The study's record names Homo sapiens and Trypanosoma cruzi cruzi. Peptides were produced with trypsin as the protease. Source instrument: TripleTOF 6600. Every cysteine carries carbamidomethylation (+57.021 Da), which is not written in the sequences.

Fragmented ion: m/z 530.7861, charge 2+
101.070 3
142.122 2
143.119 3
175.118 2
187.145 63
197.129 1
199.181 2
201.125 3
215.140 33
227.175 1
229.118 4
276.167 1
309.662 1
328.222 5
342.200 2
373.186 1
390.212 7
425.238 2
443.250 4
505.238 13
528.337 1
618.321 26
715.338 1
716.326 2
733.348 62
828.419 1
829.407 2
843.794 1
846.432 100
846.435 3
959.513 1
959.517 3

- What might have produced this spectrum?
  * TLLDIDNTR, 0.99

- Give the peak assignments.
  y1 175.118; a2 187.145; b2-18 197.129; int. LL-28 199.181; int. LD-28 201.125; b2 215.140; int. LL 227.175; int. LD 229.118; y2 276.167; y5^2 309.662; b3 328.222; int. LLD 342.200; y3-17 373.186; y3 390.212; b4-18 425.238; b4 443.250; y4 505.238; y5 618.321; y6-18 715.338; y6-17 716.326; y6 733.348; y7-18 828.419; y7-17 829.407; y7 846.432; y8 959.517

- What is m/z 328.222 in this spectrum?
  For m/z 328.222, the assignment is b3: the first 3 residues (TLL), charge 1+.

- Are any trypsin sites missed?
  None.

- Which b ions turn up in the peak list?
  b2, b3 and b4.